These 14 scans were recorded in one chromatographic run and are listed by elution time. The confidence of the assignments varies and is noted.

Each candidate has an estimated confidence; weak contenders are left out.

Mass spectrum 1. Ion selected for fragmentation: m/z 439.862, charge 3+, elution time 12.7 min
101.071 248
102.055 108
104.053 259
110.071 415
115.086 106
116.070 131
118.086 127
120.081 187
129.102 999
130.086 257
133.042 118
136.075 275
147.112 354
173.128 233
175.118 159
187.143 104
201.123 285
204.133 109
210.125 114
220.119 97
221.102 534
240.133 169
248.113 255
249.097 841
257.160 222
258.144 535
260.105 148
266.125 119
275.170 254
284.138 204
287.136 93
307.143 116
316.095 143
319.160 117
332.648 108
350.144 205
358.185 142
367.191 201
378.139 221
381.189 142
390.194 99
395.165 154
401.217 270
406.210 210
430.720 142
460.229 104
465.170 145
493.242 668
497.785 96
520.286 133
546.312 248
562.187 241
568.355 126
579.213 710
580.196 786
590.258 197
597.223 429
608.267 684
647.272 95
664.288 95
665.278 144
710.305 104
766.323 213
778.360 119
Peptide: QHESDLDSMQK (prob. 99%)
Explained intensity: 59%
Protein match: Tropomyosin-2-like (LOC116295717, A0A6P8I3W1)
Position in protein: 46-56
Order taken from the database: Q1-H2, S4-D5
Interpreted peaks:
m/z 101.071: a1+
m/z 102.055: E immonium
m/z 104.053: M immonium
m/z 110.071: H immonium
m/z 129.102: y1-H2O+
m/z 130.086: y1-NH3+
m/z 147.112: y1+
m/z 248.113: b2-H2O+
m/z 249.097: b2-NH3+
m/z 257.160: y2-H2O+
m/z 258.144: y2-NH3+
m/z 260.105: internal-MQ
m/z 266.125: b2+
m/z 275.170: y2+
m/z 378.139: b3-NH3+
m/z 395.165: b3+
m/z 406.210: y3+
m/z 465.170: b4-NH3+
m/z 493.242: y4+
m/z 579.213: b5-H2O+
m/z 580.196: b5-NH3+
m/z 590.258: y5-H2O+
m/z 597.223: b5+
m/z 608.267: y5+
m/z 710.305: b6+

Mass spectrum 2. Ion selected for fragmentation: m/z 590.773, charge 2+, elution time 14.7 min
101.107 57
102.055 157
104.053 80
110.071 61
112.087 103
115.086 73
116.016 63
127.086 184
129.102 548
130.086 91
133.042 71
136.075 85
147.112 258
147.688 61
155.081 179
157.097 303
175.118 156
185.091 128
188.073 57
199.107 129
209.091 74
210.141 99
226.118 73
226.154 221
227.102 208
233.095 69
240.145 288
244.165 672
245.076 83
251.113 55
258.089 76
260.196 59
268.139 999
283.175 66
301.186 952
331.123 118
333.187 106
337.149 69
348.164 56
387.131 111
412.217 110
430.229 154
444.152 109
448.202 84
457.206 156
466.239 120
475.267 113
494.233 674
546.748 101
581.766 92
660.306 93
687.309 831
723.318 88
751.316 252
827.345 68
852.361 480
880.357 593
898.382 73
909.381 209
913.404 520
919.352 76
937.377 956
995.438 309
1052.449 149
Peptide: SPPAYESDTGR isolated at M+1 (prob. 70%) / none of these (prob. 30%)
Interpreted peaks:
m/z 102.055: E immonium
m/z 112.087: R-NH3 immonium
m/z 136.075: Y immonium
m/z 157.097: a2+
m/z 175.118: y1+
m/z 185.091: b2+
m/z 333.187: y3+
m/z 546.748: y10++
m/z 827.345: y7+
m/z 898.382: y8+
m/z 995.438: y9+

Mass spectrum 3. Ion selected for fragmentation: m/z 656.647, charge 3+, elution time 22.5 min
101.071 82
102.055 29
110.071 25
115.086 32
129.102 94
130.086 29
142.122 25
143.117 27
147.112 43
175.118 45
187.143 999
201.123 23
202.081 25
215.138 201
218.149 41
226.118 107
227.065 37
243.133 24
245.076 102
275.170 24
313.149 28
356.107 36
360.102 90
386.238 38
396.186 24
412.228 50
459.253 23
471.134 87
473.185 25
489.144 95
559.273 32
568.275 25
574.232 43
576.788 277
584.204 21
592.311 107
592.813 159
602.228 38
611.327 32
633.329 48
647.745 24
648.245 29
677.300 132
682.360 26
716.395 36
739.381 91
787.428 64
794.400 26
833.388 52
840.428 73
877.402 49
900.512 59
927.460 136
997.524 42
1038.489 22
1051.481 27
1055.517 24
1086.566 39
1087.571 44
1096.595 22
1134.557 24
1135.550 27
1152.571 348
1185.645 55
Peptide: unidentified

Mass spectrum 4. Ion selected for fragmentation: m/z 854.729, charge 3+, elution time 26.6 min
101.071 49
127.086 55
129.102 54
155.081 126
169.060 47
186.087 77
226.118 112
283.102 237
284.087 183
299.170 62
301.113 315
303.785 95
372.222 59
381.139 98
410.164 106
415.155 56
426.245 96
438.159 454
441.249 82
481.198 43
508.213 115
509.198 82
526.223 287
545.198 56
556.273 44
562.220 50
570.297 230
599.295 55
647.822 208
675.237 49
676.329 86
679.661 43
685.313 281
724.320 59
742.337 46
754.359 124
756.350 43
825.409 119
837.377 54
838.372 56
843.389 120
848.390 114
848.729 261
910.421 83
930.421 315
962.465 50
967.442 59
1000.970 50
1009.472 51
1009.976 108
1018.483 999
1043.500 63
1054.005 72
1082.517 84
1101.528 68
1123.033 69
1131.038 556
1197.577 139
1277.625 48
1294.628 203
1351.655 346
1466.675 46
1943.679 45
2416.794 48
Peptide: EGDPGAP(+15.99)GSMGPK(+14.02)GPPGISGTDGSPGPR (prob. 30%) / EGDPGAPGSM(+15.99)GPK(+14.02)GPPGISGTDGSPGPR (prob. 10%) / none of these (prob. 60%)
Localization is not certain.
Interpreted peaks (top candidate):
m/z 127.086: internal-PG-CO
m/z 155.081: internal-PG
m/z 169.060: b2-H2O+
m/z 226.118: internal-PGA
m/z 284.087: b3-H2O+
m/z 381.139: b4-H2O+
m/z 426.245: y4+
m/z 438.159: b5-H2O+
m/z 509.198: b6-H2O+
m/z 570.297: y6+
m/z 599.295: y13++
m/z 647.822: y14++
m/z 676.329: y15++
m/z 685.313: y7+
m/z 843.389: y9+
m/z 848.729: p-H2O+++
m/z 930.421: y10+
m/z 1009.472: y22-H2O++
m/z 1009.976: y22-NH3++
m/z 1018.483: y22++
m/z 1043.500: y11+
m/z 1054.005: y23++
m/z 1082.517: y24++
m/z 1131.038: y25++
m/z 1197.577: y13+
m/z 1277.625: y14-NH3+
m/z 1294.628: y14+
m/z 1351.655: y15+

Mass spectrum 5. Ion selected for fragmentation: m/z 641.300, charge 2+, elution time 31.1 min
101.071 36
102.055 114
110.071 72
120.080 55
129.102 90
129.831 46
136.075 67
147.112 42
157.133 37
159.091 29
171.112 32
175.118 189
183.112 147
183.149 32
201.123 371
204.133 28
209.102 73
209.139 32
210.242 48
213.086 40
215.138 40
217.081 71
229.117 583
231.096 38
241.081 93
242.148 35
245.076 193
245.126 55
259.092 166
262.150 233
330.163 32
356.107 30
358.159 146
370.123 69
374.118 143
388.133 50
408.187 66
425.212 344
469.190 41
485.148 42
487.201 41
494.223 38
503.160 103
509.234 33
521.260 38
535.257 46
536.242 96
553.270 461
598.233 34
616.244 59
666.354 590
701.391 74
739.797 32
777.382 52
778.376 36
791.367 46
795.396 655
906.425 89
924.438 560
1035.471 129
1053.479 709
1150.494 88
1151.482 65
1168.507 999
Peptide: IDEEELQYSR (prob. 99%)
Explained intensity: 87%
Protein match: Uncharacterized protein LOC116287130 isoform X1 (LOC116287130, A0A6P8HAV6)
Position in protein: 624-633
Order taken from the database: none
Interpreted peaks:
m/z 101.071: Q immonium
m/z 102.055: E immonium
m/z 136.075: Y immonium
m/z 175.118: y1+
m/z 201.123: a2+
m/z 217.081: internal-DE-CO
m/z 229.117: b2+
m/z 231.096: internal-EE-CO
m/z 241.081: internal-EE-H2O
m/z 242.148: internal-LQ
m/z 245.076: internal-DE
m/z 245.126: y2-NH3+
m/z 259.092: internal-EE
m/z 262.150: y2+
m/z 330.163: a3+
m/z 356.107: internal-DEE-H2O
m/z 358.159: b3+
m/z 370.123: internal-EEE-H2O
m/z 374.118: internal-DEE
m/z 388.133: internal-EEE
m/z 408.187: y3-NH3+
m/z 425.212: y3+
m/z 469.190: b4-H2O+
m/z 487.201: b4+
m/z 503.160: internal-DEEE
m/z 535.257: y4-H2O+
m/z 536.242: y4-NH3+
m/z 553.270: y4+
m/z 598.233: b5-H2O+
m/z 616.244: b5+
m/z 666.354: y5+
m/z 777.382: y6-H2O+
m/z 778.376: y6-NH3+
m/z 795.396: y6+
m/z 906.425: y7-H2O+
m/z 924.438: y7+
m/z 1035.471: y8-H2O+
m/z 1053.479: y8+
m/z 1150.494: y9-H2O+
m/z 1151.482: y9-NH3+
m/z 1168.507: y9+

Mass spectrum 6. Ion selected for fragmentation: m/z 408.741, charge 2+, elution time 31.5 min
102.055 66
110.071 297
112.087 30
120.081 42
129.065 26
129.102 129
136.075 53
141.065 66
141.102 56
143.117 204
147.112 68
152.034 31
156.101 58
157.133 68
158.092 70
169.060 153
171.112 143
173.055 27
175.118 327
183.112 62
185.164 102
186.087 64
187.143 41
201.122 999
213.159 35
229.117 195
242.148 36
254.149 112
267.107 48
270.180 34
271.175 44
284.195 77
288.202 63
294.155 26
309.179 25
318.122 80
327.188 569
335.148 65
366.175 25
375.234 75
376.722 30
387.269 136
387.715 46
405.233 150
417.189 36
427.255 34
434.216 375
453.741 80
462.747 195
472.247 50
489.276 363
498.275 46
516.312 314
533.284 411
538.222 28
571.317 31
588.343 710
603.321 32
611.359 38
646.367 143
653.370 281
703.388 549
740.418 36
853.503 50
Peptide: LGLVVC(+57.02)R (prob. 99%)
Explained intensity: 29%
Protein match: U6 snRNA-associated Sm-like protein LSm7 (LOC116290990, A0A6P8HMU2)
Position in protein: 71-77
Order taken from the database: none
Interpreted peaks:
m/z 112.087: R-NH3 immonium
m/z 143.117: a2+
m/z 158.092: y1-NH3+
m/z 171.112: b2+
m/z 175.118: y1+
m/z 270.180: internal-GLV
m/z 284.195: b3+
m/z 318.122: y2-NH3+
m/z 335.148: y2+
m/z 417.189: y3-NH3+
m/z 434.216: y3+
m/z 533.284: y4+
m/z 646.367: y5+
m/z 703.388: y6+

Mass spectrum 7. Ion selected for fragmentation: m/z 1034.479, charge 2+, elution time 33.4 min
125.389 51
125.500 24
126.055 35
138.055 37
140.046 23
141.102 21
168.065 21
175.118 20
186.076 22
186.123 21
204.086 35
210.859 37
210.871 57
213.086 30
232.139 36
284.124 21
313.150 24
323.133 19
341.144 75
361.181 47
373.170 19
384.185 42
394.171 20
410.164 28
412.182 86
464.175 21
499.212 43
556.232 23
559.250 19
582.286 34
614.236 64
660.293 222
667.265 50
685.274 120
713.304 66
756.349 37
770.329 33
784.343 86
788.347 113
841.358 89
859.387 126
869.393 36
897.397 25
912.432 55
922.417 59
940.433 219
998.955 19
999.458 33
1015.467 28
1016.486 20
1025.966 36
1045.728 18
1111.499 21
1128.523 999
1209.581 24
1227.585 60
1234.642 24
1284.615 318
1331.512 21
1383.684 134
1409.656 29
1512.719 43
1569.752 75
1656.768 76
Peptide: APDGASGEVGVP(+15.99)GVAGAP(+15.99)GEEGR (prob. 75%) / none of these (prob. 25%)
Interpreted peaks:
m/z 141.102: a2+
m/z 175.118: y1+
m/z 213.086: internal-PD
m/z 232.139: y2+
m/z 284.124: b3+
m/z 313.150: a4+
m/z 323.133: b4-H2O+
m/z 341.144: b4+
m/z 361.181: y3+
m/z 373.170: internal-SGEV
m/z 384.185: a5+
m/z 394.171: b5-H2O+
m/z 412.182: b5+
m/z 499.212: b6+
m/z 556.232: b7+
m/z 660.293: y6+
m/z 667.265: b8-H2O+
m/z 685.274: b8+
m/z 756.349: a9+
m/z 770.329: y8-H2O+
m/z 784.343: b9+
m/z 788.347: y8+
m/z 841.358: b10+
m/z 859.387: y9+
m/z 912.432: a11+
m/z 922.417: b11-H2O+
m/z 940.433: b11+
m/z 998.955: y22++
m/z 999.458: y22++ 13C
m/z 1015.467: y11+
m/z 1025.966: p-NH3++
m/z 1111.499: y12-NH3+
m/z 1128.523: y12+
m/z 1209.581: b14+
m/z 1227.585: y13+
m/z 1284.615: y14+
m/z 1383.684: y15+
m/z 1512.719: y16+
m/z 1569.752: y17+
m/z 1656.768: y18+

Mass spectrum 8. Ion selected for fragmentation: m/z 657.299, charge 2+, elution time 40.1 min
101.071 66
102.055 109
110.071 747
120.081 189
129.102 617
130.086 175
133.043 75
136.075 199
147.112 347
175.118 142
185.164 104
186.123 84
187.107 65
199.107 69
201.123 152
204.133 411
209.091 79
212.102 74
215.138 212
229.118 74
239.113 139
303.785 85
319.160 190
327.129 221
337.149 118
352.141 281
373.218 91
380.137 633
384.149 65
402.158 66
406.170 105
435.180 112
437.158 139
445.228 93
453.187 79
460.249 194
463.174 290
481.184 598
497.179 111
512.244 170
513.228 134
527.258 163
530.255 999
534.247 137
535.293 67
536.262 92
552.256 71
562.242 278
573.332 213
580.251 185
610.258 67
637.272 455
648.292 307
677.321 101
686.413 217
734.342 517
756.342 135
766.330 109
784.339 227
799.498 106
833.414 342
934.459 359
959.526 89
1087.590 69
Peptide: C(+39.99)VHTVGFPNDGK (prob. 75%) / none of these (prob. 25%)
Interpreted peaks:
m/z 110.071: H immonium
m/z 120.081: F immonium
m/z 129.102: y1-H2O+
m/z 130.086: y1-NH3+
m/z 147.112: y1+
m/z 186.123: y2-H2O+
m/z 187.107: y2-NH3+
m/z 201.123: internal-TV
m/z 204.133: y2+
m/z 212.102: internal-PN
m/z 239.113: internal-HT
m/z 319.160: y3+
m/z 327.129: internal-PND
m/z 352.141: a3+
m/z 380.137: b3+
m/z 384.149: internal-PNDG
m/z 453.187: a4+
m/z 463.174: b4-H2O+
m/z 481.184: b4+
m/z 512.244: y5-H2O+
m/z 513.228: y5-NH3+
m/z 527.258: y10-H2O++
m/z 530.255: y5+
m/z 536.262: y10++
m/z 552.256: a5+
m/z 562.242: b5-H2O+
m/z 580.251: b5+
m/z 637.272: b6+
m/z 648.292: p-H2O++
m/z 677.321: y6+
m/z 734.342: y7+
m/z 756.342: a7+
m/z 766.330: b7-H2O+
m/z 784.339: b7+
m/z 833.414: y8+
m/z 934.459: y9+

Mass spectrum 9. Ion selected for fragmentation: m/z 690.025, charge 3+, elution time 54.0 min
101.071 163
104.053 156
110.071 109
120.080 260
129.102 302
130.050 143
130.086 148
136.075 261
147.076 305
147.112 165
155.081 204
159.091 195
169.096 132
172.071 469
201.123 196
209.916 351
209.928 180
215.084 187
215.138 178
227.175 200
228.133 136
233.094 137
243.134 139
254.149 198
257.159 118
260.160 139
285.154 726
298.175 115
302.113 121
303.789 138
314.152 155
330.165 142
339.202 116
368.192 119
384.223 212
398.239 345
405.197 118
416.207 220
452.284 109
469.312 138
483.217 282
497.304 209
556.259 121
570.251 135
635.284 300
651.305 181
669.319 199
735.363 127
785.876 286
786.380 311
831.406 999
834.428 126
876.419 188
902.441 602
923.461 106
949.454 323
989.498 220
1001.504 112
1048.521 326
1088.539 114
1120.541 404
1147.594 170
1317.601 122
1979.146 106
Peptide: GNILVPGVNDSVAPVTEEEK isolated at M+1 (prob. 99%)
Explained intensity: 51%
Protein match: Cytosolic non-specific dipeptidase-like isoform X1 (LOC116307316, A0A6P8J1E9)
Position in protein: 257-276
Order taken from the database: G1-N2, P6-V8, N9-D10, P14-V15, T16-E17
Interpreted peaks:
m/z 129.102: y1-H2O+
m/z 130.086: y1-NH3+
m/z 147.112: y1+
m/z 172.071: b2+
m/z 254.149: internal-VPG
m/z 257.159: a3+
m/z 285.154: b3+
m/z 298.175: internal-PVT
m/z 330.165: internal-VTE
m/z 368.192: internal-PGVN
m/z 398.239: b4+
m/z 405.197: y3+
m/z 416.207: y7++
m/z 469.312: a5+
m/z 483.217: internal-PGVND
m/z 497.304: b5+
m/z 556.259: internal-PVTEE
m/z 570.251: internal-PGVNDS
m/z 635.284: y5+
m/z 785.876: y15++
m/z 786.380: y15++ 13C
m/z 831.406: y7+
m/z 902.441: y8+
m/z 1001.504: y9+
m/z 1088.539: y10+
m/z 1147.594: b12-H2O+
m/z 1317.601: y12+

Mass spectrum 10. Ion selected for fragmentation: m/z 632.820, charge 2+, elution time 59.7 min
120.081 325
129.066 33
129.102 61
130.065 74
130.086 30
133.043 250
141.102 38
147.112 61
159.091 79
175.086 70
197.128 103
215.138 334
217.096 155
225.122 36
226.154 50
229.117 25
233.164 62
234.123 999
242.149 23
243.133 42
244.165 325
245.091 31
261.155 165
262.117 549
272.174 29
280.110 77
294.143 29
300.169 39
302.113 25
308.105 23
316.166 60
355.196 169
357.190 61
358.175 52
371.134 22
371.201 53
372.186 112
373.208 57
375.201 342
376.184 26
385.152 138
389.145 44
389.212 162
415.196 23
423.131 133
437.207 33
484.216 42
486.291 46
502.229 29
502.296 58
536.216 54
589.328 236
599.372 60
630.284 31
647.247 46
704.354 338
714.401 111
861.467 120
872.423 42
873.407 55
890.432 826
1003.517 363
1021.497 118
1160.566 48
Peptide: EIC(+57.02)FDLIEPK isolated at M+1 (prob. 99%)
Explained intensity: 32%
Protein match: Uncharacterized protein LOC116308747 (LOC116308747, A0A6P8J5U4)
Position in protein: 158-167
Order taken from the database: E1-I2
Interpreted peaks:
m/z 120.081: F immonium
m/z 129.102: y1-H2O+
m/z 130.086: y1-NH3+
m/z 133.043: C(cam) immonium
m/z 147.112: y1+
m/z 215.138: a2+
m/z 225.122: b2-H2O+
m/z 226.154: y2-H2O+
m/z 243.133: b2+
m/z 244.165: y2+
m/z 355.196: y3-H2O+
m/z 373.208: y3+
m/z 376.184: internal-FDL
m/z 385.152: b3-H2O+
m/z 423.131: internal-C(+57.02)FD
m/z 486.291: y4+
m/z 536.216: internal-IC(+57.02)FD
m/z 599.372: y5+
m/z 647.247: b5-H2O+
m/z 714.401: y6+
m/z 861.467: y7+
m/z 873.407: b7-H2O+
m/z 1021.497: y8+

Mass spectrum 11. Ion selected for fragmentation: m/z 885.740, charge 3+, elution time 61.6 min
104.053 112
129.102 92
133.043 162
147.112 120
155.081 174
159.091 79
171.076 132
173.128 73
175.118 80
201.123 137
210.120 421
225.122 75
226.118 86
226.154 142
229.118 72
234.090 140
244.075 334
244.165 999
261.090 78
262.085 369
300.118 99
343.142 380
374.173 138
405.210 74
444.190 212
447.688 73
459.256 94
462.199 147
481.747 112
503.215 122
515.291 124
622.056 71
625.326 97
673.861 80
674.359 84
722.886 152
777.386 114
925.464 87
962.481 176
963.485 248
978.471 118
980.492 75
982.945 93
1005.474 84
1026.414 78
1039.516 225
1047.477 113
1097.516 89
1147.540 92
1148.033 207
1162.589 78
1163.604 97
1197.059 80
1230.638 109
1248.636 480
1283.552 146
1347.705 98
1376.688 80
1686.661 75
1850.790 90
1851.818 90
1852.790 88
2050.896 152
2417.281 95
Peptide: C(+57.02)TVTVEDINDMQPQFVFDRDPK isolated at M+1 (prob. 90%) / C(+57.02)TVTVEDIN(+0.98)DMQPQFVFDRDPK (prob. 5%)
The 1 Da shift has two readings: isotope or deamidation.
Explained intensity: 53%
Protein match: Protocadherin-like protein (LOC116305706, A0A6P8J133)
Position in protein: 1073-1094
Order taken from the database: C1-T2, D7-M11, P13-V16, F17-D18, R19-D20
Interpreted peaks (top candidate):
m/z 104.053: M immonium
m/z 129.102: y1-H2O+
m/z 133.043: a1+
m/z 147.112: y1+
m/z 173.128: internal-TV-CO
m/z 201.123: internal-TV
m/z 226.118: internal-QP
m/z 226.154: y2-H2O+
m/z 229.118: internal-VE
m/z 234.090: a2+
m/z 244.075: b2-H2O+
m/z 244.165: y2+
m/z 262.085: b2+
m/z 343.142: b3-H2O+
m/z 444.190: b4-H2O+
m/z 462.199: b4+
m/z 515.291: y4+
m/z 777.386: y6+
m/z 982.945: y16++
m/z 1047.477: y17++
m/z 1147.540: y19++
m/z 1148.033: y19++ 13C
m/z 1197.059: y20++
m/z 1230.638: y10-H2O+
m/z 1248.636: y10+
m/z 1376.688: y11+

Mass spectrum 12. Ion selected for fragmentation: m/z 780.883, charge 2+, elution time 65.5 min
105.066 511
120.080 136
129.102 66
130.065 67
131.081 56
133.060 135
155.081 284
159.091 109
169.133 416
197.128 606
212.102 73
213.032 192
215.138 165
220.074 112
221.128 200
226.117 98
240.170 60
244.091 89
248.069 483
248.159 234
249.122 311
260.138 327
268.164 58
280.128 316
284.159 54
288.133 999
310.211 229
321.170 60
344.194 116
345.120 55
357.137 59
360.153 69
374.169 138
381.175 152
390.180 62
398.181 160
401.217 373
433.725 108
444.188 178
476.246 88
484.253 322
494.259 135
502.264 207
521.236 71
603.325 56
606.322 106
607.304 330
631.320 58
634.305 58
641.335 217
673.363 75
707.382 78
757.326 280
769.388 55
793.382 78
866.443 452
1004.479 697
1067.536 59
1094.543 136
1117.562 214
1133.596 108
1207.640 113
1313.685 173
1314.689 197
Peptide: SC(+57.02)PVLPNWPFN(+0.98)TK (prob. 80%) / none of these (prob. 20%)
Interpreted peaks:
m/z 120.080: F immonium
m/z 129.102: y1-H2O+
m/z 159.091: W immonium
m/z 220.074: a2+
m/z 248.069: b2+
m/z 248.159: y2+
m/z 310.211: internal-PVL
m/z 345.120: b3+
m/z 360.153: internal-PFN(+0.98)
m/z 398.181: internal-PNW
m/z 444.188: b4+
m/z 607.304: y5+
m/z 707.382: internal-PVLPNW
m/z 757.326: internal-PNWPFN(+0.98)
m/z 793.382: y6+
m/z 1004.479: y8+
m/z 1117.562: y9+
m/z 1313.685: y11+
m/z 1314.689: y11+ 13C

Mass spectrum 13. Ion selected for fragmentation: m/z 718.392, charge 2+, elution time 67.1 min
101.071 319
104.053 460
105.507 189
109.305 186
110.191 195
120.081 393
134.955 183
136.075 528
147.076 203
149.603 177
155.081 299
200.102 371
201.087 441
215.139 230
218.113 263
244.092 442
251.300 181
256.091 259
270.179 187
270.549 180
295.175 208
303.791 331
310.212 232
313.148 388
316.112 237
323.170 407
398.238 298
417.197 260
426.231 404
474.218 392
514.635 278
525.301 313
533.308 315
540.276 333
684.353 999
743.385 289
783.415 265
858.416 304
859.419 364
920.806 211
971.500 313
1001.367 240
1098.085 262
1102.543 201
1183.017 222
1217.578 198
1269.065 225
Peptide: INPTNIVPIGPSVD (prob. 85%) / none of these (prob. 15%)
Explained intensity: 21%
Protein match: Uncharacterized protein LOC116295164 (LOC116295164, A0A6P8I1K6)
Position in protein: 277-290
Order taken from the database: I1-T4, P8-I9, P11-D14
Interpreted peaks:
m/z 398.238: a4+
m/z 417.197: y4+
m/z 426.231: b4+
m/z 474.218: y5+
m/z 540.276: b5+
m/z 684.353: y7+
m/z 783.415: y8+

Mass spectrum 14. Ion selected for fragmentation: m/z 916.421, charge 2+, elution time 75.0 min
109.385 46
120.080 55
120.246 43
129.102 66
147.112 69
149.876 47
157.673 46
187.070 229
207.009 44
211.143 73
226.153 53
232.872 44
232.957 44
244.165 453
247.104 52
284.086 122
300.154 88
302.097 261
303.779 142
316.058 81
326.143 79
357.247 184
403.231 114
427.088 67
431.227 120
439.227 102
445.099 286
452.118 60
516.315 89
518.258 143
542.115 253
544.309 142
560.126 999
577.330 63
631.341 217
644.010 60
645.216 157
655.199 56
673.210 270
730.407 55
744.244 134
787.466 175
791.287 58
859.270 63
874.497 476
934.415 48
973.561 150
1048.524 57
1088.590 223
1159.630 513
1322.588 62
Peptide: C(+39.99)DGEDLADVSPIGYIPK (prob. 70%) / none of these (prob. 30%)
Interpreted peaks:
m/z 129.102: y1-H2O+
m/z 147.112: y1+
m/z 187.070: internal-GE
m/z 211.143: internal-PI
m/z 226.153: y2-H2O+
m/z 244.165: y2+
m/z 284.086: internal-DGE-H2O
m/z 300.154: internal-DLA
m/z 302.097: internal-DGE
m/z 316.058: b3+
m/z 357.247: y3+
m/z 427.088: b4-H2O+
m/z 431.227: internal-PIGY
m/z 445.099: b4+
m/z 542.115: b5-H2O+
m/z 544.309: internal-PIGYI
m/z 560.126: b5+
m/z 577.330: y5+
m/z 645.216: a6+
m/z 655.199: b6-H2O+
m/z 673.210: b6+
m/z 744.244: b7+
m/z 787.466: y7+
m/z 859.270: b8+
m/z 874.497: y8+
m/z 973.561: y9+
m/z 1088.590: y10+
m/z 1159.630: y11+

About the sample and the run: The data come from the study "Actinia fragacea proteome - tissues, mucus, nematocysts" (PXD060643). The material is from Actinia fragacea. Digest: trypsin. Data were collected with HCD fragmentation on Q Exactive HF.